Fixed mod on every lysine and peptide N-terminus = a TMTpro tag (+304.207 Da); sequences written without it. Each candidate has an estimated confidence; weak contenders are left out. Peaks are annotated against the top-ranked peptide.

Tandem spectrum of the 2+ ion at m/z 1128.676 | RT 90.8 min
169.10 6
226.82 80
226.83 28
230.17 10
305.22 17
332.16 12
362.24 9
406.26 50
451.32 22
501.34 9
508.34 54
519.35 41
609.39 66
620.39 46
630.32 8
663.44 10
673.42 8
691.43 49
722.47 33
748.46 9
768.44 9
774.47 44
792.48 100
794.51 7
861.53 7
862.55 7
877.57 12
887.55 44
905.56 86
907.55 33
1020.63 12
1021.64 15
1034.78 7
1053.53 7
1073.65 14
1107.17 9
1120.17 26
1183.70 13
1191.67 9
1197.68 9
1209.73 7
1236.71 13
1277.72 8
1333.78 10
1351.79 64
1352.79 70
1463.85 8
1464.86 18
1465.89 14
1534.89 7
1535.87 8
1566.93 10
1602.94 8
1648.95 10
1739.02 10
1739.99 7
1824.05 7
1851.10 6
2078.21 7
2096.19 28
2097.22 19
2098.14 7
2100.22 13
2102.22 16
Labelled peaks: 451.32 = y1+ +K; 508.34 = y2+ +G; 609.39 = y3+ +T; 722.47 = y4+ +L; 907.55 = y6+ +NA; 1020.63 = y7+ +L; 1183.70 = y8+ +Y; 1351.79 = y10+ +PA; 1851.10 = y15+; 406.26 = b1+ +T; 519.35 = b2+ +L; 620.39 = b3+ +T; 691.43 = b4+ +A; 792.48 = b5+ +T; 905.56 = b6+ +L; 1073.65 = b8+ +PA; 1236.71 = b9+ +Y; 1463.85 = b11+ +LN; 1534.89 = b12+ +A; 1333.78 = y10-H2O+; 501.34 = b2-H2O+; 673.42 = b4-H2O+; 774.47 = b5-H2O+; 887.55 = b6-H2O+; 663.44 = a4+; 877.57 = a6+; 1120.17 = parent-NH3++; 169.10 = int PA; 332.16 = int PAY; 630.32 = int PAYLNA; 305.22 = cleaved tag; 1021.64 = y7+ isotope; 1352.79 = y10+ isotope
Best hit: TLTATLPAYLNALTGK
Reliability: near certain
Could also be: n/a
Explained intensity: 71% | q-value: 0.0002 | Neutral mass: 2255.337 Da

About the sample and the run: The proteins had been digested by trypsin. Instrument = Orbitrap Fusion Lumos.